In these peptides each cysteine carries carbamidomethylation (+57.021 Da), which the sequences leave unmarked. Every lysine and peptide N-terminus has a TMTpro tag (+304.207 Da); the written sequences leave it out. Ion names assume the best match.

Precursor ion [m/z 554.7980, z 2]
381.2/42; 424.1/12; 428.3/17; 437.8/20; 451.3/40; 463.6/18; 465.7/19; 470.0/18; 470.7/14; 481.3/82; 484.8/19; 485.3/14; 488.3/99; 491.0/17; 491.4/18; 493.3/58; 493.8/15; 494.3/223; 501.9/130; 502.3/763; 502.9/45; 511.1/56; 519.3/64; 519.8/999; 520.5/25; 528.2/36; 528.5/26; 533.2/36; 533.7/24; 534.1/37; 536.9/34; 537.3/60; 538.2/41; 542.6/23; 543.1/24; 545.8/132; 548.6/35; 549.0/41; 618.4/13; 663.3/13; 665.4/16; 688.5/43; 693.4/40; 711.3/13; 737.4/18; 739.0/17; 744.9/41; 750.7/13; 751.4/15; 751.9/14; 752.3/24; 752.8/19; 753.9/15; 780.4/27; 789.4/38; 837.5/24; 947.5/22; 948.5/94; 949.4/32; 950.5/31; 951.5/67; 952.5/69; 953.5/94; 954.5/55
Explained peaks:
693.4	b3
780.4	b4
837.5	b5
545.8	precursor-H2O 2+
Matches:
1. WMASGPR | 90%
Mods: only the fixed ones; Formula: C43[13C]7H78N12[15N]2O12S; Calculated mass: 1107.5820 Da; Precursor error: -0.5 ppm; Backbone bonds with an ion: 3 of 6; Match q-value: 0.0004; Protein's organism: Streptomyces formicae

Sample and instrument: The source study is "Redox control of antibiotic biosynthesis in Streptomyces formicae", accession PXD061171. This sample is of Streptomyces formicae origin. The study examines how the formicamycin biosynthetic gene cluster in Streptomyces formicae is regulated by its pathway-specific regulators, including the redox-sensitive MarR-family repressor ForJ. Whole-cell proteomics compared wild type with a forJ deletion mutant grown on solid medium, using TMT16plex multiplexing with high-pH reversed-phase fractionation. Experimental condition: material: whole-cell biomass; medium: SFM agar; time: 5 days growth. Enzyme: trypsin. Precursors were fragmented using CID; instrument: Orbitrap Eclipse. Expect fragment mass errors of up to 0.5 m/z.